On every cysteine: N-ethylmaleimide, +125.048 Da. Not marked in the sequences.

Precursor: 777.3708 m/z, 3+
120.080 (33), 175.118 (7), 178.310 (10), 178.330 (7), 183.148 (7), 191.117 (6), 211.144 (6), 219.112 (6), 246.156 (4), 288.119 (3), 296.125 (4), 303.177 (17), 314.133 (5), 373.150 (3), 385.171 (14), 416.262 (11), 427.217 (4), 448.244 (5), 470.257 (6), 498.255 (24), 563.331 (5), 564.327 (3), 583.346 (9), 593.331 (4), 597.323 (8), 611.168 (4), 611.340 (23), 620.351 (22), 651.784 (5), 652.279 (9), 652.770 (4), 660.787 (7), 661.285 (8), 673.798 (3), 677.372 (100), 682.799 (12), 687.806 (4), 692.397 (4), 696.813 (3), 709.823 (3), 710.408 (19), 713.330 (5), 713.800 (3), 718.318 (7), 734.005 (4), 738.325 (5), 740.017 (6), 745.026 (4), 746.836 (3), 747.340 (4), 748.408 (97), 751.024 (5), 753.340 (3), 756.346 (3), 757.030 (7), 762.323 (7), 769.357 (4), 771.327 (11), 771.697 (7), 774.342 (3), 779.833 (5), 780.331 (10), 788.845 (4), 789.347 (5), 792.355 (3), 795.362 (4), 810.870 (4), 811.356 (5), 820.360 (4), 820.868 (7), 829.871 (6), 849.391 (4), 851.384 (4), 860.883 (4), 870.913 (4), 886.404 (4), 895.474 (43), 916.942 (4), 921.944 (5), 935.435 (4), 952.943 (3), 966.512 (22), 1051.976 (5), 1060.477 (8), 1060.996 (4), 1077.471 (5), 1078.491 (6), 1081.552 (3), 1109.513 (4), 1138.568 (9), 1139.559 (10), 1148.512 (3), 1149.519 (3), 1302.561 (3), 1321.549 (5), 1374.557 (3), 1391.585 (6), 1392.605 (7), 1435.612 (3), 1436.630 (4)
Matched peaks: y7 = 677.372, y8 = 748.408, y9 = 895.474, Imm-F = 120.080, b5 = 498.255, b6 = 611.340, y10 = 966.512, y6 = 620.351, b7 = 710.408, y3 = 303.177, int PSEA = 385.171, y4 = 416.262, y12 = 1138.568, a6 = 583.346, y22^2 = 1060.477, int PSEAIV = 597.323, a2 = 183.148, p-17^3 = 771.697, y1 = 175.118, int AF = 219.112, b2 = 211.144, int AF-28 = 191.117, a5 = 470.257, y22-17^2 = 1051.976, y9^2 = 448.244, y5 = 563.331, int PSE = 314.133, b8 = 849.391, b4 = 427.217, b6-18 = 593.331, int PSE-18 = 296.125, y2 = 246.156, y18-18^2 = 851.384, b7-18 = 692.397, b15 = 1435.612, y11 = 1081.552, int SEA = 288.119
Top candidate: LPSEAIVDTNGAGDAFAGGFLGAR and an aluminium ion in place of three protons (+23.958 Da), position not fixed by the fragments - 0.90
Source protein: Adenosine kinase (FGENESH: predicted gene_1.17, A0A0K3CAI2)
Neutral mass: 2329.091 Da

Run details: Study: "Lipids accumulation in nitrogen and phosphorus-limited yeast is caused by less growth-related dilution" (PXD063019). Species listed for the study: Yarrowia lipolytica and Rhodotorula toruloides. Experimental condition: strain: IFO0880; material: cells; method: label-free data-dependent acquisition, Orbitrap Fusion Lumos. The peptides come from proteins digested with trypsin. Fragmented by HCD.